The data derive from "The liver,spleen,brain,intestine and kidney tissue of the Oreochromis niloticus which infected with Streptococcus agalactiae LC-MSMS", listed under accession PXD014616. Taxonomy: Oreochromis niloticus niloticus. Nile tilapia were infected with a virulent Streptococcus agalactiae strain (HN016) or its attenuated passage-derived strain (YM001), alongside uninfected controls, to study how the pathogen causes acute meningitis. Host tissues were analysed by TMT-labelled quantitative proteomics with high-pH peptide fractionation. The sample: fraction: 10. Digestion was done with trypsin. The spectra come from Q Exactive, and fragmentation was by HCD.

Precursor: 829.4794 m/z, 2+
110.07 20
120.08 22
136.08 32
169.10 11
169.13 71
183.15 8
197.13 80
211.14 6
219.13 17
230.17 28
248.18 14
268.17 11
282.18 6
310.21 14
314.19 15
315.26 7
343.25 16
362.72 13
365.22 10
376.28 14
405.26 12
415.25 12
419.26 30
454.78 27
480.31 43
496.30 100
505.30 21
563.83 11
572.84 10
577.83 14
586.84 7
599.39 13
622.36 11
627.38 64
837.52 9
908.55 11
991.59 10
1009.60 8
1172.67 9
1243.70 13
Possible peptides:
  [+229.1629]-IHFPLATYAPVIS (very high)
Chemical formula: C78[13C]4H125N16[15N]O19 | Theoretical neutral mass: 1656.9442 Da | Precursor error: +0.0 ppm | Bond coverage: 9 of 12 | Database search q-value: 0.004 | Observed mass: 1656.944 Da | Cleavage: one end was not made by the enzyme | Order not fixed by the main ion series: P4-L5, P10-V11, I12-S13
Annotated peaks:
ion	m/z
b(7)-H2O²⁺	496.30
int(PV)	197.13
int(PV-CO)	169.13
b(3)	627.38
b(2)	480.31
immonium Y	136.08
cleaved tag	230.17
b(6)²⁺	454.78
immonium F	120.08
b(7)²⁺	505.30
immonium H	110.07
y(2)	219.13
b(1)	343.25
int(PVI)	310.21
b(8)-H2O²⁺	577.83
b(9)	1243.70
a(3)	599.39
y(4)	415.25
b(6)	908.55
b(9)²⁺	622.36
int(APV)	268.17
int(AP)	169.10
b(7)-H2O	991.59
b(5)	837.52
b(8)	1172.67
b(7)	1009.60
int(PL-CO)	183.15
b(8)²⁺	586.84
a(1)	315.26
int(PLA)	282.18
int(PL)	211.14